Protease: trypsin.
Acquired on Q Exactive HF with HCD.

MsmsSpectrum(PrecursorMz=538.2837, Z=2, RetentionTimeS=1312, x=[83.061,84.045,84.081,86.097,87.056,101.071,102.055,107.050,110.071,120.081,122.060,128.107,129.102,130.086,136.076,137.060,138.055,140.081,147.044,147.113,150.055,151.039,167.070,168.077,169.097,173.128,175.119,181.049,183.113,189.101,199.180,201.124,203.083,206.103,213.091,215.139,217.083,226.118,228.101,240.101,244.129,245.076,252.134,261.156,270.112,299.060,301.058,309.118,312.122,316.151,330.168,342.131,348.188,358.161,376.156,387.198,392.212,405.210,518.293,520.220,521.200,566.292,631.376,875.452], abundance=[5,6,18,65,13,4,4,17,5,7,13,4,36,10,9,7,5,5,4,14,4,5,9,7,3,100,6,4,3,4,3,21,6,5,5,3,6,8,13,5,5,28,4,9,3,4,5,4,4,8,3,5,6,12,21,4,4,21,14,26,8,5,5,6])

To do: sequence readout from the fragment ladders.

In neutral form, the 2+ precursor at m/z 538.2837 has a mass of 1074.553 Da.

Starting from water plus a proton (19.018), the y series reads from the C-terminus:
y1 147.113: +128.095 = K
y2 261.156: +114.043 = N
y3 348.188: +87.032 = S
y4 405.210: +57.022 = G
y5 518.293: +113.083 = L/I
y6 631.376: +113.083 = L/I
y8 875.452: +244.076 = a gap that may be D + E, or M(+15.99) + P (this step gives no order)
Interval from the last y ion to the full peptide (MH+): 200.11 = a gap that may be L/I + S, or T + V (this step gives no order)

Reading from the N-terminal end, the b series starts at a proton (1.007):
b2 201.124: +200.117 = a gap that may be L/I + S, or T + V (this step gives no order)
b3 316.151: +115.027 = D

From b 316.151, y 631.376 and the neutral mass: 129.04 = E

So far the sequence reads [200.117]DELLGSNK, with masses in place of the unread parts. L = Leu or Ile.

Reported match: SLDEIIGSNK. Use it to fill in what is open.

The gap of 200.117 is SL, calculated 200.116.
The whole peptide comes to 1074.556 Da, against 1074.553 measured.

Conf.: 0.99
Fragment matches:
* 84.045 = Imm-E-H2O
* 84.081 = Imm-K-NH3
* 86.097 = Imm-L/I
* 87.056 = Imm-N
* 102.055 = Imm-E
* 129.102 = y1-H2O
* 130.086 = y1-NH3
* 147.113 = y1
* 173.128 = a2
* 183.113 = b2-H2O
* 201.124 = b2
* 217.083 = internal DE-CO
* 244.129 = y2-NH3
* 245.076 = internal DE
* 261.156 = y2
* 316.151 = b3
* 348.188 = y3
* 358.161 = internal LDE
* 387.198 = y4-H2O
* 405.210 = y4
* 518.293 = y5
* 631.376 = y6
* 875.452 = y8